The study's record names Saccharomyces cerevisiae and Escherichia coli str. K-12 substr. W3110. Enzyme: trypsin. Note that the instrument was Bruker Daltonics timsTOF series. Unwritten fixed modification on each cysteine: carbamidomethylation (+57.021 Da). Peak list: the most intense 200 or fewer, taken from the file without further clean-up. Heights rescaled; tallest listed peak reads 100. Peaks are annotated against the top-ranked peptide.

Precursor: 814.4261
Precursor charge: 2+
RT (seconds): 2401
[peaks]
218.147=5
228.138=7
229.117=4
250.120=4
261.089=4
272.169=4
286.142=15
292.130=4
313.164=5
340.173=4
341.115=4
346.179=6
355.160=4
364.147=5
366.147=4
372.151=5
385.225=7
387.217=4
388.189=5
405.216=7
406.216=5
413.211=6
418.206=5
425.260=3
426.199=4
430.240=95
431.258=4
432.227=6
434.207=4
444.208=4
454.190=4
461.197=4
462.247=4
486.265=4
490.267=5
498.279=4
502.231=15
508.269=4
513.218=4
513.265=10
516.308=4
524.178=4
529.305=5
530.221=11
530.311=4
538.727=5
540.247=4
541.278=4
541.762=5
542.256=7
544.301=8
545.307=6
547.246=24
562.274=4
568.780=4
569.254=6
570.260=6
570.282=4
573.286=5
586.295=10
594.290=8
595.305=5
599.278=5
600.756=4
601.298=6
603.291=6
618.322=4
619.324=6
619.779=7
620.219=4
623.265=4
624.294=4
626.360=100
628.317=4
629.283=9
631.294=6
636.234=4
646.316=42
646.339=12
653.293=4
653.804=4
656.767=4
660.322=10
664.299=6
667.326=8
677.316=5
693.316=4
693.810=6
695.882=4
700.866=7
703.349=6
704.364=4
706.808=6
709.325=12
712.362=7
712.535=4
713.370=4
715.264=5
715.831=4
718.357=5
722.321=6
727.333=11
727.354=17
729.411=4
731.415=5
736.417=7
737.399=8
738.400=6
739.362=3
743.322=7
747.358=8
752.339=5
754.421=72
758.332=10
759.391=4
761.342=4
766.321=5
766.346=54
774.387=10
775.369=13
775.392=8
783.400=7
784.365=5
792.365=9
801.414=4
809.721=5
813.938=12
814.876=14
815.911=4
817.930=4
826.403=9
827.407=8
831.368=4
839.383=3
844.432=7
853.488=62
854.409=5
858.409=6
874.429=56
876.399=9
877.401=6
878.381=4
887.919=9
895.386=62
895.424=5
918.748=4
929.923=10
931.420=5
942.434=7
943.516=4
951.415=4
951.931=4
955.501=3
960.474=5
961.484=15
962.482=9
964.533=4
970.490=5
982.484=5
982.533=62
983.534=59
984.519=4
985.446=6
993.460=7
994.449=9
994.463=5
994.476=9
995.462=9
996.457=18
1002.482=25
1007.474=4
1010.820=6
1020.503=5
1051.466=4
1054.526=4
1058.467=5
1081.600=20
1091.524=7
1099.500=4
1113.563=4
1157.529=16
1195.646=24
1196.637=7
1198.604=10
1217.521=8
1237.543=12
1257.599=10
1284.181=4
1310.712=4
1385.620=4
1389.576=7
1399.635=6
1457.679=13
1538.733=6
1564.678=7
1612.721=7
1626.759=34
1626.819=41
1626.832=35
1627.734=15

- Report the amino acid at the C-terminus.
  Arginine, symbol R.

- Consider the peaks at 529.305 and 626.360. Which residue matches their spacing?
  A residue mass of 97.053, that of proline (P), matches the observed gap of 97.055.

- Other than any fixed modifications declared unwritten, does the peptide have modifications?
  No modification to report.

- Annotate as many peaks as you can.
  430.240 is y(4); 529.305 is y(5); 626.360 is y(6); 754.421 is y(7); 853.488 is y(8); 982.533 is y(9); 1081.600 is y(10); 1195.646 is y(11); 229.117 is b(2); 286.142 is b(3); 547.246 is b(5); 646.316 is b(6); 775.369 is b(7); 874.429 is b(8); 1002.482 is b(9); 1198.604 is b(11); 413.211 is y(4)-NH3; 736.417 is y(7)-H2O; 737.399 is y(7)-NH3; 964.533 is y(9)-H2O; 530.221 is b(5)-NH3; 628.317 is b(6)-H2O; 629.283 is b(6)-NH3; 758.332 is b(7)-NH3; 985.446 is b(9)-NH3; 618.322 is a(6); 418.206 is internal-GFNV; 530.311 is y(5) iso1; 738.400 is y(7)-NH3 iso1; 983.534 is y(9) iso1

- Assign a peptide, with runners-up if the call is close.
  DLGFNVEVQPVPGTR (secure)